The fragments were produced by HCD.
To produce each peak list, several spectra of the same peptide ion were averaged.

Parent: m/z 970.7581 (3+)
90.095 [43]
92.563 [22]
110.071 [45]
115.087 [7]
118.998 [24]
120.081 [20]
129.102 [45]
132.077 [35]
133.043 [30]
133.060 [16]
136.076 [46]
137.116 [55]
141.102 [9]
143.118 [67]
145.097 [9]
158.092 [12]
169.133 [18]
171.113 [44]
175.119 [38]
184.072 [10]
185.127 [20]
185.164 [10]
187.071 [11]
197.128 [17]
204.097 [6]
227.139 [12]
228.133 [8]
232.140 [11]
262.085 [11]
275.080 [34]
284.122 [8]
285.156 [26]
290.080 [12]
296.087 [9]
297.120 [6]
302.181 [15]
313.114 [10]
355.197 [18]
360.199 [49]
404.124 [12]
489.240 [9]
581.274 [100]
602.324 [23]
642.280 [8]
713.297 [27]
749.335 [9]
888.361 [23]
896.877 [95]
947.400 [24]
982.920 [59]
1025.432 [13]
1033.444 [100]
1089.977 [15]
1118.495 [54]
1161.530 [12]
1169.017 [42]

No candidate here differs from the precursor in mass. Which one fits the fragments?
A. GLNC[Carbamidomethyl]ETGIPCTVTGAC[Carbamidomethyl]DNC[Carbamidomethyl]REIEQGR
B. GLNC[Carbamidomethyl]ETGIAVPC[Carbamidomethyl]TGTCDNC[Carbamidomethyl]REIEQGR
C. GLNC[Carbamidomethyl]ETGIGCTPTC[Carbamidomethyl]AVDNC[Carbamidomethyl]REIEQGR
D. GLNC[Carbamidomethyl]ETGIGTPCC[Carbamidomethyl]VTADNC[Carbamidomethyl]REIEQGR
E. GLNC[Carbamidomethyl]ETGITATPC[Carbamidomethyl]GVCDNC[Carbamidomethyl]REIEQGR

E = GLNC[Carbamidomethyl]ETGITATPC[Carbamidomethyl]GVCDNC[Carbamidomethyl]REIEQGR. The b and y ions that match come to 13 for A, 13 for B, 13 for C, 13 for D and 15 for E.

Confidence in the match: 0.99
Peaks accounted for: 133.043 [immonium C(cam)], 143.118 [a(2)], 158.092 [y(1)-NH3], 171.113 [b(2)], 175.119 [y(1)], 228.133 [internal LN], 232.140 [y(2)], 262.085 [internal C[Carbamidomethyl]E-CO], 275.080 [internal NC[Carbamidomethyl]], 285.156 [b(3)], 290.080 [internal C[Carbamidomethyl]E], 360.199 [y(3)], 404.124 [internal NC[Carbamidomethyl]E], 489.240 [y(4)], 581.274 [y(9)(2+)], 602.324 [y(5)], 888.361 [y(15)-NH3(2+)], 896.877 [y(15)(2+)], 947.400 [y(16)(2+)], 982.920 [y(17)(2+)], 1033.444 [y(18)(2+)], 1089.977 [y(19)(2+)], 1161.530 [y(9)], 1169.017 [y(21)(2+)]